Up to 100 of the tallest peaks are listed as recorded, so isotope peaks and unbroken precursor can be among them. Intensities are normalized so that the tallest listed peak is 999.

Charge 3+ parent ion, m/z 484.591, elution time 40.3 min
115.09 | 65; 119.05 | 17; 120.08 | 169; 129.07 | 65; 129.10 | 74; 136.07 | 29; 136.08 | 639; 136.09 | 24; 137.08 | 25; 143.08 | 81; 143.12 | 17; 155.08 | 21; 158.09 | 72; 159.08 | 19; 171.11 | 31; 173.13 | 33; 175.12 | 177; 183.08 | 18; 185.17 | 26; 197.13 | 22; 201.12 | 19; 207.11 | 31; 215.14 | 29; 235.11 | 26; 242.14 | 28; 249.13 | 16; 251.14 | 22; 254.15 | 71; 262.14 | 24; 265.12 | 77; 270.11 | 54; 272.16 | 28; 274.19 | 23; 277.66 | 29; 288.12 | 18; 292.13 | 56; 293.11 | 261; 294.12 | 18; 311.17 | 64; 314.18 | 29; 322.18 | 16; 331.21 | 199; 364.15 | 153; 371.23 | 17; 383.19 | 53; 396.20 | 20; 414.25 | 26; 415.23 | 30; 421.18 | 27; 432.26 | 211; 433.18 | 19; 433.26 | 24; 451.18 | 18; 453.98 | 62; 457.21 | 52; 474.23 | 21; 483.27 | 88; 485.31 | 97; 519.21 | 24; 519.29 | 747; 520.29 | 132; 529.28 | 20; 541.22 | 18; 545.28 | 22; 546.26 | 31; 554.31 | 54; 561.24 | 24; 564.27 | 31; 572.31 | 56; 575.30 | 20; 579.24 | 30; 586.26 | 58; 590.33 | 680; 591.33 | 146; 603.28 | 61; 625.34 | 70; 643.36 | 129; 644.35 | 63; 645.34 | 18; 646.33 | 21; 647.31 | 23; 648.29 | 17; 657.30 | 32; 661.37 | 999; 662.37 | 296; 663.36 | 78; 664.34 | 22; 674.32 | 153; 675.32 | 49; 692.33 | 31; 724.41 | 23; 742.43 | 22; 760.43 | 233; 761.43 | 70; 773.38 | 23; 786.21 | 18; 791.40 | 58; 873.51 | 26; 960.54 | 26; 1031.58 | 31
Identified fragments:
mz,ion
115.09,AA-CO internal
129.07,b2
136.08,imm(Y)
137.08,imm(Y) M+1
143.08,AA internal
143.12,VA-CO internal
158.09,y1-NH3
159.08,AS internal
171.11,VA internal
173.13,SL-CO internal
175.12,y1
201.12,SL internal
207.11,AY-CO internal
235.11,AY internal
251.14,y5-H2O 2+
254.15,ASL-H2O internal
265.12,YE-CO internal
270.11,EAS-H2O internal
272.16,ASL internal
274.19,y2
288.12,EAS internal
292.13,b3
293.11,YE internal
294.12,YE internal M+1
314.18,y3-NH3
322.18,y7-H2O 2+
331.21,y3
364.15,AYE internal
371.23,ASLV internal
414.25,y4-H2O
415.23,y4-NH3
421.18,b4
432.26,y4
433.26,y4 M+1
451.18,YEAS internal
519.29,y5
520.29,y5 M+1
561.24,b6-H2O
572.31,y6-H2O
579.24,b6
590.33,y6
591.33,y6 M+1
643.36,y7-H2O
644.35,y7-NH3
661.37,y7
662.37,y7 M+1
674.32,b7-H2O
675.32,b7-H2O M+1
692.33,b7
742.43,y8-H2O
760.43,y8
761.43,y8 M+1
773.38,b8-H2O
791.40,b8
873.51,y9
960.54,y10
1031.58,y11
Assignment: GAYEASLVAASTGVR
How sure: 99%
Next best: none
PTMs: none
Chemical formula: C62H102N18O22
Monoisotopic mass: 1450.7416 Da

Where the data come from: Derived from Homo sapiens. The digesting enzyme was trypsin. MS/MS fragmentation: HCD.